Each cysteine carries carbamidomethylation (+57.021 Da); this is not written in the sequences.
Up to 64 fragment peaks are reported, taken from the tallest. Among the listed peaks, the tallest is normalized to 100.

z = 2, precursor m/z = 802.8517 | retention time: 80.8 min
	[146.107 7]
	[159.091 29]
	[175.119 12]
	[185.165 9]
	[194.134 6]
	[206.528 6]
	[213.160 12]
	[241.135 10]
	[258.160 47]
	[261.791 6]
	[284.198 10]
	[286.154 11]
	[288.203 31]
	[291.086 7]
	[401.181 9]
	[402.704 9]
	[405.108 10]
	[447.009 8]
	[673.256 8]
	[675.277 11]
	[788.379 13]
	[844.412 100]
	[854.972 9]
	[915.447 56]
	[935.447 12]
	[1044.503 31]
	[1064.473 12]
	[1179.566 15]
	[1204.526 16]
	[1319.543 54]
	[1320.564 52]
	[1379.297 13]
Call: WVDCEAPSQEDLR (99%)
Modifications: only the fixed ones
Chemical formula: C67H101N19O25S
Calculated mass: 1603.6937 Da
Matched intensity: 63%
Precursor neutral mass: 1603.689 Da
Identified fragments:
	[146.107 7] = ?
	[159.091 29] = immonium W
	[175.119 12] = y1+
	[185.165 9] = ?
	[194.134 6] = ?
	[206.528 6] = ?
	[213.160 12] = ?
	[241.135 10] = ?
	[258.160 47] = a2+
	[261.791 6] = ?
	[284.198 10] = ?
	[286.154 11] = b2+
	[288.203 31] = y2+
	[291.086 7] = ?
	[401.181 9] = b3+
	[402.704 9] = ?
	[405.108 10] = int(DCE)
	[447.009 8] = ?
	[673.256 8] = ?
	[675.277 11] = ?
	[788.379 13] = ?
	[844.412 100] = y7+
	[854.972 9] = ?
	[915.447 56] = y8+
	[935.447 12] = ?
	[1044.503 31] = y9+
	[1064.473 12] = ?
	[1179.566 15] = ?
	[1204.526 16] = y10+
	[1319.543 54] = y11+
	[1320.564 52] = ?
	[1379.297 13] = ?

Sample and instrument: The sample: organism: Bdellovibrio bacteriovorus; material: cells; extract: whole cell extract; method: Q Exactive, HCD, 120 min gradient. The sample was digested using trypsin. Ion dissociation was performed by HCD.